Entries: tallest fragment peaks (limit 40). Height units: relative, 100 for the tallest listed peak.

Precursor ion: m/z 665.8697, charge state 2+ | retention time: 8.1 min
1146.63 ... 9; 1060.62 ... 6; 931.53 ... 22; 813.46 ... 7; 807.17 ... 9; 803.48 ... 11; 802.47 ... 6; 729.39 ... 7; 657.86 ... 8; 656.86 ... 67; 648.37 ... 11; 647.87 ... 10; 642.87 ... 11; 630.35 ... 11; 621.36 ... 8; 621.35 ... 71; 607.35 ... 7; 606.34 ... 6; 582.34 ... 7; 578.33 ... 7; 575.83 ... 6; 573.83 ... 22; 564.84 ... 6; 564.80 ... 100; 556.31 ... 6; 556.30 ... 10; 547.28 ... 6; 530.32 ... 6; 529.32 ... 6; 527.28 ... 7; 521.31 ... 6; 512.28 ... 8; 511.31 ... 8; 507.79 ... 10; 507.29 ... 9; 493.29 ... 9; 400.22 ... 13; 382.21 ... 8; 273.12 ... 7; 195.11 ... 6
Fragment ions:
b10^2	564.80
b11^2	621.35
parent-H2O^2	656.86
y8	931.53
y10^2	573.83
b4	400.22
b10-NH3^2	556.30
b9^2 M+1	507.79
b9^2	507.29
b4-H2O	382.21
b7	813.46
y9^2	530.32
y7	802.47
y9-H2O^2	521.31
Best match: SPSKEKRSLDLA (confidence 0.99)
Elemental formula: C56H99N17O20
Theoretical neutral mass: 1329.7252 Da
Source protein: Scavenger receptor cysteine-rich domain-containing protein DMBT1 (Dmbt1, Q60997)
Residues: 2022-2033
Residues the ladder does not order: S1-P2, K6-R7, S8-L9

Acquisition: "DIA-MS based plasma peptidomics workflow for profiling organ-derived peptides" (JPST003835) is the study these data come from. Taxon: Mus musculus. Recorded for this sample: material: pancreas; extract: endogenous peptide extract. Which protease was used? None; the peptides were measured undigested. MS/MS acquired on timsTOF HT.